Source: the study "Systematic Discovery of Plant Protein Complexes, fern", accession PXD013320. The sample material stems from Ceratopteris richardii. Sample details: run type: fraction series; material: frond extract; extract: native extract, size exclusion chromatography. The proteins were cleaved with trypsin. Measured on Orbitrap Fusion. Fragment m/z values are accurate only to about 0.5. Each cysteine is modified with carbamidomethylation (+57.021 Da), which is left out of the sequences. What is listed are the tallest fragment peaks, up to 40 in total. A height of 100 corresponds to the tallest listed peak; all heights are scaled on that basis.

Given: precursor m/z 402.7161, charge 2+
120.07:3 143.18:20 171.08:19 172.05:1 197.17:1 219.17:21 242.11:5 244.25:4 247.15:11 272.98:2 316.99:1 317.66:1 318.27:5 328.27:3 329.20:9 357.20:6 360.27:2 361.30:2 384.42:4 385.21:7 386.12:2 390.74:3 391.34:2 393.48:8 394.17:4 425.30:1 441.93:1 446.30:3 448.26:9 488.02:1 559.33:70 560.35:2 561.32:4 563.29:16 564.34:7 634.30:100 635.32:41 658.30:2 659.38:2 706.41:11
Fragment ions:
imm. F: 120.07
a2: 143.18
b2: 171.08
b3: 242.11
y2: 244.25
a4: 329.20
b4: 357.20
precursor-H2O^2+: 393.48
y4: 448.26
b6: 561.32
y5: 563.29
y5 isotope: 564.34
y6: 634.30
y6 isotope: 635.32
b7: 658.30
Leading candidate: GLADGFPK, probability 99%
Calculated mass: 803.4178 Da | Error: -0.1 ppm | Explained intensity: 61% | Bonds covered: 5 of 7 | From protein: Uncharacterized protein (KP509_26G063400, A0A8T2RP52) | Residues: 212-219 | Species: Ceratopteris richardii | Residues the ladder does not order: G1-L2, G5-F6